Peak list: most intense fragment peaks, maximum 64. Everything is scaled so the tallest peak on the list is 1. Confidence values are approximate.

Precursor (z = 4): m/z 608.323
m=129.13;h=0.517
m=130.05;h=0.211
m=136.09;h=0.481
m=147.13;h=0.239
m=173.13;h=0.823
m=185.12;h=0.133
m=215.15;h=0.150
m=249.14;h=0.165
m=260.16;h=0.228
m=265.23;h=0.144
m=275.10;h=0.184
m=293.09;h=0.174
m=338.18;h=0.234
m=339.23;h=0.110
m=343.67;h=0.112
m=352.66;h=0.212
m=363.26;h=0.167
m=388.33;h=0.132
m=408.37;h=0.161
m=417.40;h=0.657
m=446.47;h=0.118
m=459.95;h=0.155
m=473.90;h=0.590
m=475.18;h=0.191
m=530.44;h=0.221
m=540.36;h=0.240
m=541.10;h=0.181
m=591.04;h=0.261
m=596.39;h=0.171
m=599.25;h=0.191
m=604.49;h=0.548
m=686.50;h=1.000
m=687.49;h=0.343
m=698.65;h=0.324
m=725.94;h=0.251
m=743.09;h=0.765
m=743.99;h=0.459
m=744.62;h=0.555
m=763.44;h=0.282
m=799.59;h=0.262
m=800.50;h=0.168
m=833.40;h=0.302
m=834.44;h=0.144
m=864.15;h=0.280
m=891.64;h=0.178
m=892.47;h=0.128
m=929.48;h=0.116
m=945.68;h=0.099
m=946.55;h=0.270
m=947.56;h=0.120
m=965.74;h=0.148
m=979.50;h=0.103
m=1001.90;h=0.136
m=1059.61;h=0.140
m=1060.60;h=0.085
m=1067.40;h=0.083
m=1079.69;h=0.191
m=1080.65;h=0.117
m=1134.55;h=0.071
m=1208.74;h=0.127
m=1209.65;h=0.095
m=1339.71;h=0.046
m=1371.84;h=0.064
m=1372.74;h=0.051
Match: SLHHTQELLYESTKDFLQLK
ID confidence: 0.99
Modified residues: none
Monoisotopic mass: 2429.2591 Da
Explained intensity: 65%
Bonds covered: 14 of 19
Neutral mass: 2429.263 Da
Order taken from the database: S1-H3, T5-Q6, S12-T13, D15-F16
Matched peaks:
m/z 129.13: y1-H2O
m/z 136.09: imm(Y)
m/z 147.13: y1
m/z 173.13: a2
m/z 260.16: y2
m/z 338.18: b3
m/z 352.66: b6 2+
m/z 388.33: y3
m/z 408.37: b10 3+ or b7-H2O 2+
m/z 417.40: b7 2+
m/z 446.47: y7 2+
m/z 473.90: b8 2+
m/z 475.18: b4
m/z 530.44: b9 2+
m/z 540.36: y9 2+
m/z 686.50: y11 2+
m/z 698.65: y17 3+
m/z 743.09: y12 2+
m/z 763.44: y6
m/z 799.59: y13 2+
m/z 833.40: b7
m/z 864.15: y14 2+
m/z 891.64: y7
m/z 892.47: y7 13C
m/z 929.48: b8-NH3
m/z 946.55: b8
m/z 947.56: b8 13C
m/z 965.74: b16 2+
m/z 1059.61: b9
m/z 1060.60: b9 13C
m/z 1079.69: y9
m/z 1080.65: y9 13C
m/z 1134.55: b19-NH3 2+
m/z 1208.74: y10
m/z 1209.65: y10 13C
m/z 1371.84: y11
m/z 1372.74: y11 13C

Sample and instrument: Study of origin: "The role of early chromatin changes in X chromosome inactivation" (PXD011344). The biological source of the sample is Mus musculus. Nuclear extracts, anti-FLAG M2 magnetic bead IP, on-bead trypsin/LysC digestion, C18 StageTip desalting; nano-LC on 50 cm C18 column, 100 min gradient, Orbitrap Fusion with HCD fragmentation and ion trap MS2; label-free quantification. Sample details: strain: TX1072 female embryonic stem cell line or derived clone; material: embryonic stem cell nuclear extract; extract: anti-FLAG immunoprecipitation, on-bead digest. The proteins had been digested by trypsin. Measured on Orbitrap Fusion (HCD). Fragment masses are of low resolution, good to about 0.5 m/z.